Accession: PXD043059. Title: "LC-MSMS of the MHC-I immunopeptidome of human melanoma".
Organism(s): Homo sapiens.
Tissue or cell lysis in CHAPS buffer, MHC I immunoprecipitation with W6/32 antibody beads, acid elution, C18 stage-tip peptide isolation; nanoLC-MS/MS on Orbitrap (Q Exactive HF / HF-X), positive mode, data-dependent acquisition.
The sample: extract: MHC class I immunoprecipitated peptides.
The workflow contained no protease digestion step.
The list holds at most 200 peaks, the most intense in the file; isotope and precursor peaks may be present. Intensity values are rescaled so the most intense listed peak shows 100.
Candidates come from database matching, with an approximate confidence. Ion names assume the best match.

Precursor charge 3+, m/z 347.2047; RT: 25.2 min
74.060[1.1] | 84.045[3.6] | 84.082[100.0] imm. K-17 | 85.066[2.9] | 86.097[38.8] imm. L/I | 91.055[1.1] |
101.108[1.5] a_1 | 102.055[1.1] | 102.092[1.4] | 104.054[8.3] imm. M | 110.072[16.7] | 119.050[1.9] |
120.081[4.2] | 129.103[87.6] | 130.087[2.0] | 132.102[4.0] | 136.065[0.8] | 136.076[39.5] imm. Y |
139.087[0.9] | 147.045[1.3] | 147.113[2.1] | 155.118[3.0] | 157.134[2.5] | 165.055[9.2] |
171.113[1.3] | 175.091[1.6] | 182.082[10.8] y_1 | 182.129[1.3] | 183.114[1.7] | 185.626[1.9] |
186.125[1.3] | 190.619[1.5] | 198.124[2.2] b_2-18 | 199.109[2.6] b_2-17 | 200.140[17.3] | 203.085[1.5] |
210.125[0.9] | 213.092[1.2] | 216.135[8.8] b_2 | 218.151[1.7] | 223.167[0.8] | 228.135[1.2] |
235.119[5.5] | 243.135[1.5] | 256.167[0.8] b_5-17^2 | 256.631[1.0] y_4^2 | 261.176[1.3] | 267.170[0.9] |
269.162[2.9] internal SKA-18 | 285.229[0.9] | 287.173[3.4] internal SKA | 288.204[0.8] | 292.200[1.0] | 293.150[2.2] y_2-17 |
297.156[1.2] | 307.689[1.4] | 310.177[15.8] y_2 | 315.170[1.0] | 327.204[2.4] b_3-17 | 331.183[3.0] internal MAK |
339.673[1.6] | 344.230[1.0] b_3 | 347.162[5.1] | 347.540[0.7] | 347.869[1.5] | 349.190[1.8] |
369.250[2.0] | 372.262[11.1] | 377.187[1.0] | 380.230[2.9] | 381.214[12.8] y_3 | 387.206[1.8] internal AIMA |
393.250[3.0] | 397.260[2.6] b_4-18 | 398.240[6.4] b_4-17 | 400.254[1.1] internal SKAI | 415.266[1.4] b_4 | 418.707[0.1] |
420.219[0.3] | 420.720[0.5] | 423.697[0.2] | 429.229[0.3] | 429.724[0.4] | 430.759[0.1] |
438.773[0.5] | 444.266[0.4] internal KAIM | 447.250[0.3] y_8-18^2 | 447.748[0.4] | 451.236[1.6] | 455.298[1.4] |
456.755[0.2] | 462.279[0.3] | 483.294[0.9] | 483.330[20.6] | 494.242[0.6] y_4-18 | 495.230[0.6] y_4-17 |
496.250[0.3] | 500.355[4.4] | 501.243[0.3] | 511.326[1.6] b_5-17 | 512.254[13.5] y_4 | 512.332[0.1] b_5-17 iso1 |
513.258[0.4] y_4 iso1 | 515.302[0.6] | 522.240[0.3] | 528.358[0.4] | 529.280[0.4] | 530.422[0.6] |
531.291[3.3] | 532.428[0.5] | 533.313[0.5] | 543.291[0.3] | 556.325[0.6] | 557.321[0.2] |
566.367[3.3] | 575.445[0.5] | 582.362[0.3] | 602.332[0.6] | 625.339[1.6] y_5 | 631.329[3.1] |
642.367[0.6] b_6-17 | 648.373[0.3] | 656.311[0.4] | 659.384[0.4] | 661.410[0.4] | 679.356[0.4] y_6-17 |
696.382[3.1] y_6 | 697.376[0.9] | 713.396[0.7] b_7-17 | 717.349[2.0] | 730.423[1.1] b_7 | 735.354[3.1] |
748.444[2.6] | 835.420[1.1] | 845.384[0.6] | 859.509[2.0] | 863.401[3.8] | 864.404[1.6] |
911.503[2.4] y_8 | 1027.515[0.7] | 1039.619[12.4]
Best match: KSKAIMAKY
Estimated probability: 0.99
Modifications: none
Molecular formula: C47H82N12O12S
Monoisotopic mass: 1038.5896 Da
Explained intensity: 49%
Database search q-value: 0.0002
Residues the ladder does not order: none